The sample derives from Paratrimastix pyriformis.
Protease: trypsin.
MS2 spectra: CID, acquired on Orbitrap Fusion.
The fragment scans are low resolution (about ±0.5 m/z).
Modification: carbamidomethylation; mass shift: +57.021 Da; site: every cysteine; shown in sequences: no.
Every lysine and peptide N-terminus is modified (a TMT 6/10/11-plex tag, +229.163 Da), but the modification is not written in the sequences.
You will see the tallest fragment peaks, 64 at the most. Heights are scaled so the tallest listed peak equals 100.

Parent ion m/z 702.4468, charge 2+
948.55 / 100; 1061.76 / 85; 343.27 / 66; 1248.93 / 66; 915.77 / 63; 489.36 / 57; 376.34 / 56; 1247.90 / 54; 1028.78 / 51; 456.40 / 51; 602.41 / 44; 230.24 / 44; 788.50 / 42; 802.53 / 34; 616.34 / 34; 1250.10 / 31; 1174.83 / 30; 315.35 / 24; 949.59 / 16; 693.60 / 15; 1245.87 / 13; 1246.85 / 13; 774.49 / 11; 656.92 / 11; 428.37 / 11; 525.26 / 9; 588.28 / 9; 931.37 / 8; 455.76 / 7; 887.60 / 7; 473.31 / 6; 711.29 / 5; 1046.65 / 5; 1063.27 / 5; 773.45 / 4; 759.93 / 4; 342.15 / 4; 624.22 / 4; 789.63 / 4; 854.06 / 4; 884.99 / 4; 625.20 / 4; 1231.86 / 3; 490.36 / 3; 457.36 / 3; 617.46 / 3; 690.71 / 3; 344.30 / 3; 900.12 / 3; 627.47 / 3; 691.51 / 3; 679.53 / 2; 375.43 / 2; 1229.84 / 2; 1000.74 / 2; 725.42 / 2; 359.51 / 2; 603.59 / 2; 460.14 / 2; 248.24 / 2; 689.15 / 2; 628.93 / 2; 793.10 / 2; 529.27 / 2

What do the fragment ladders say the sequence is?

With a charge of 2+, the precursor at m/z 702.4468 amounts to 1402.879 Da as a neutral molecule.

The y-ion series, read from the C-terminus, with a start of 19.018 (water plus a proton):
y1 376.34: +357.32 = K(+229.16)
y2 489.36: +113.02 = L/I
y3 602.41: +113.05 = L/I
y4 788.50: +186.09 = W
y5 948.55: +160.05 = C(+57.02)
y6 1061.76: +113.21 = L/I
Spacing between the final y ion and MH+: 342.13 = L/I with the terminal +229.16

b ladder (N-terminus first), start = proton (1.007):
b1 343.27: +342.26 = L/I with the terminal +229.16
b2 456.40: +113.13 = L/I
b3 616.34: +159.94 = C(+57.02)
b4 802.53: +186.19 = W
b5 915.77: +113.24 = L/I
b6 1028.78: +113.01 = L/I
What remains between the final b ion and the whole peptide (MH+, less water)? 357.10 = K(+229.16)

The matching sequence is LICWLLK, which has a calculated mass of 1402.878 Da. The steps do not tell L from I, so the letters chosen there are not shown by the ladders.

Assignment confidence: secure
Marked peaks:
y5	948.55
y6	1061.76
b1	343.27
b5	915.77
y2	489.36
y1	376.34
b6	1028.78
b2	456.40
y3	602.41
y4	788.50
b4	802.53
b3	616.34
a1	315.35
y5 isotope	949.59
p-H2O++	693.60
a4	774.49
a2	428.37
a3	588.28
a5	887.60
y4 isotope	789.63
y2 isotope	490.36
b2 isotope	457.36
b3 isotope	617.46
a6	1000.74
y3 isotope	603.59